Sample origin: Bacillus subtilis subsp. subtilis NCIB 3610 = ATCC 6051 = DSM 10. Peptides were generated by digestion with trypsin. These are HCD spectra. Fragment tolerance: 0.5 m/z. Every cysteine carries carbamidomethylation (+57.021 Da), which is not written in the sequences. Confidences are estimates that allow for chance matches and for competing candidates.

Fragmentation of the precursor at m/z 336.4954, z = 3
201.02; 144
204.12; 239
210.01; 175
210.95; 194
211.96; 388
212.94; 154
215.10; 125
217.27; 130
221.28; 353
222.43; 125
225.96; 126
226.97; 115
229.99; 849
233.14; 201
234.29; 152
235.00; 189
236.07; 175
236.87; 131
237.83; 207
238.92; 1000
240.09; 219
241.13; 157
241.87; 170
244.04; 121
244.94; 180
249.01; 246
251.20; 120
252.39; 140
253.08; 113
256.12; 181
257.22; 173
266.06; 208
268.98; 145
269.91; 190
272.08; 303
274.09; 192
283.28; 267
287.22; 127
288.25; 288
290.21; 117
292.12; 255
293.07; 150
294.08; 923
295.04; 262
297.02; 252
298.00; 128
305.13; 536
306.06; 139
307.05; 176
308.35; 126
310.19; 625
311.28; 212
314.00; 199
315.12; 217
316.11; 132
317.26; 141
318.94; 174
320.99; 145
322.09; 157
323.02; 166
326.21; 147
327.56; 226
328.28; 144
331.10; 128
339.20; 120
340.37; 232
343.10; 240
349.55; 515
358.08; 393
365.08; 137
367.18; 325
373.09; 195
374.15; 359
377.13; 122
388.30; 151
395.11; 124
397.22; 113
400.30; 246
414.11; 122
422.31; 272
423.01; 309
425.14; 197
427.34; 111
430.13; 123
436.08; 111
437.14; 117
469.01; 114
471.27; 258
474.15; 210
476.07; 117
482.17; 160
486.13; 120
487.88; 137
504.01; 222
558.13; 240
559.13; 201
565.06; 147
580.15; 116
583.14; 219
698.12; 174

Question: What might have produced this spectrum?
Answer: RHMGTDYK
Estimated probability: 85%

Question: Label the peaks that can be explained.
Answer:
310.19  y2
358.08  y6^2
294.08  b2
482.17  b4
349.55  b6^2
425.14  y3 or b3
583.14  y5 or b5